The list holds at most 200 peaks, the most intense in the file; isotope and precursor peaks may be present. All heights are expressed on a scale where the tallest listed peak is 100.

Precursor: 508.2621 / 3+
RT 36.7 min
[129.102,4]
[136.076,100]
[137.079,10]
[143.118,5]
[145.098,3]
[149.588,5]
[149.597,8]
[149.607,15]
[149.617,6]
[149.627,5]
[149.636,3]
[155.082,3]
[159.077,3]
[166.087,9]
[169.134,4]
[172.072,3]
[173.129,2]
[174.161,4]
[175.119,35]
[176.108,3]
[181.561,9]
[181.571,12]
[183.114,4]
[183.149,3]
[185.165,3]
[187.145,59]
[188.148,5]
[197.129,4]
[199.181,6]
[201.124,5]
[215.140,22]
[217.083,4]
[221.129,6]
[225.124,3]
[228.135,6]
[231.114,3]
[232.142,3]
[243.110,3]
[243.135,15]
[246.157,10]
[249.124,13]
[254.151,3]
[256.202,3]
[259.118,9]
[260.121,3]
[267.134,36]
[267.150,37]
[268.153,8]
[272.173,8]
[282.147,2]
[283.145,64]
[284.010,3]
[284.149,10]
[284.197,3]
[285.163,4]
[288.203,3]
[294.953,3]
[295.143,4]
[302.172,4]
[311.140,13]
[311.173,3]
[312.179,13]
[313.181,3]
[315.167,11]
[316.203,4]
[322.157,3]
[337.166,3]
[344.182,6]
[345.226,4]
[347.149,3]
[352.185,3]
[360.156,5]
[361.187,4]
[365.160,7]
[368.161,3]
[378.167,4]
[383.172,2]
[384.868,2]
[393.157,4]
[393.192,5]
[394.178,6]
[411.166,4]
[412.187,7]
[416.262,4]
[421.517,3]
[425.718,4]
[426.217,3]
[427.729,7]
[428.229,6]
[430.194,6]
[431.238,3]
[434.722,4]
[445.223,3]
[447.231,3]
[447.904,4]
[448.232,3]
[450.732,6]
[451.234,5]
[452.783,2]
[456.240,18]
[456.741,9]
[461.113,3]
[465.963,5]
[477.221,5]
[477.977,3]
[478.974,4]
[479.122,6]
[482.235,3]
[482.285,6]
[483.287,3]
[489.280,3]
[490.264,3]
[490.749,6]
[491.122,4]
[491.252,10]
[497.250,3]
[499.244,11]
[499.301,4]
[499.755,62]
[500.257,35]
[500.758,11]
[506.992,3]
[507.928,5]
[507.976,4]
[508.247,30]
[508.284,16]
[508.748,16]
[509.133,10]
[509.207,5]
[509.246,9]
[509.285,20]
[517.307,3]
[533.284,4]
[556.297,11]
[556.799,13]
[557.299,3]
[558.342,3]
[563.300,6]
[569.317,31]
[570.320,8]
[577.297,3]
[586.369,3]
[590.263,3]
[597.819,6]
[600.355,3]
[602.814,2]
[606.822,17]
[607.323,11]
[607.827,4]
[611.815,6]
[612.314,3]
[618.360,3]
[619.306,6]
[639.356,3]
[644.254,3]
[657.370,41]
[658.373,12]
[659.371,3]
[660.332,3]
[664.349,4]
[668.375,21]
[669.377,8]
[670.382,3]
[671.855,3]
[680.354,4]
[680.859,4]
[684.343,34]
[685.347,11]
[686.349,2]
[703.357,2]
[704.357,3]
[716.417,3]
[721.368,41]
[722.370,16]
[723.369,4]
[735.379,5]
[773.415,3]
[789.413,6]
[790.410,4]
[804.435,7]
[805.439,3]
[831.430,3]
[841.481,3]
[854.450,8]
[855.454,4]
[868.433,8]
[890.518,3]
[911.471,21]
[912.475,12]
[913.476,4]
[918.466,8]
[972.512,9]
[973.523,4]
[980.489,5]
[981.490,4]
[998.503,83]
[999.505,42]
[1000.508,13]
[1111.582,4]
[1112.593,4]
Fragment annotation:
mz,ion
136.076,imm. Y
998.503,y8
283.145,a2
499.755,y8++
187.145,internal TI-CO
999.505,y8 M+1
175.119,y1
500.257,y8++ M+1
684.343,y5
569.317,y4
215.140,internal TI
911.471,y7
456.240,y7++
606.822,y10++
312.179,y2
1000.508,y8 M+2
311.140,b2
249.124,internal FT
556.799,y9++ M+1
912.475,y7 M+1
556.297,y9++
685.347,y5 M+1
500.758,y8++ M+2
315.167,internal SGK(+42.01)
607.323,y10++ M+1
284.149,a2 M+1
137.079,imm. Y M+1
456.741,y7++ M+1
854.450,y6
570.320,y4 M+1
427.729,y6++
412.187,b3
428.229,y6++ M+1
221.129,internal FT-CO
490.749,y8-H2O++
597.819,y10-H2O++
430.194,internal SGK(+42.01)D
482.285,y3
394.178,b3-H2O
228.135,internal GK(+42.01)
201.124,internal IS
143.118,imm. K(ac)
980.489,y8-H2O
188.148,internal TI-CO M+1
680.354,y11++
680.859,y11++ M+1
197.129,internal TI-H2O
1111.582,y9
183.114,internal IS-H2O
913.476,y7 M+2
607.827,y10++ M+2
285.163,y4++
855.454,y6 M+1
1112.593,y9 M+1
981.490,y8-H2O M+1
302.172,internal TIS
557.299,y9++ M+2
231.114,internal FT-H2O
483.287,y3 M+1
313.181,y2 M+1
447.231,y7-H2O++
686.349,y5 M+2
173.129,internal IS-CO
Call: YFTISGK(+42.01)DSK(+42.01)HR (prob. 90%)
PTMs: acetylation on K7 and acetylation on K10 | Share of listed intensity explained: 53% | Backbone bonds with an ion: 11 of 11 | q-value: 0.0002 | Protein match: AP-2 complex subunit mu (APM4, Q99186) | Species: Saccharomyces cerevisiae | Order taken from the database: none

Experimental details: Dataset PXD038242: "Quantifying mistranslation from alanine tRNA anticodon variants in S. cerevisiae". The sample was obtained from Saccharomyces cerevisiae. Enzymatic digestion was performed using trypsin. Acquired on Orbitrap Eclipse with HCD.